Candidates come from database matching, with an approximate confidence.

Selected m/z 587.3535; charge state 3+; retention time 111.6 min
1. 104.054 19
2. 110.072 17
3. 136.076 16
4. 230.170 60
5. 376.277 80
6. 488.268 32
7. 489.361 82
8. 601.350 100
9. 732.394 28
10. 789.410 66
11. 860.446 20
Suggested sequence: [TMT6plex]-SGNLMGALQAVLK[TMT6plex]
P(correct): 0.99
Elemental formula: C72[13C]8H140N18[15N]2O21S
Theoretical neutral mass: 1759.0432 Da
Error: -2.6 ppm
Explained intensity: 94%
Backbone bonds with an ion: 7 of 12
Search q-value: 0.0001
Observed mass: 1759.039 Da
Peak assignments: immonium M = 104.05 | cleaved tag = 230.17 | y1 = 376.28 | b3 = 488.27 | y2 = 489.36 | b4 = 601.35 | b5 = 732.39 | b6 = 789.41 | b7 = 860.45

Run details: This sample is of Danio rerio origin. Sample conditions: material: liver; time: 21 days exposure. Protease used: trypsin. Instrument of acquisition: Q Exactive.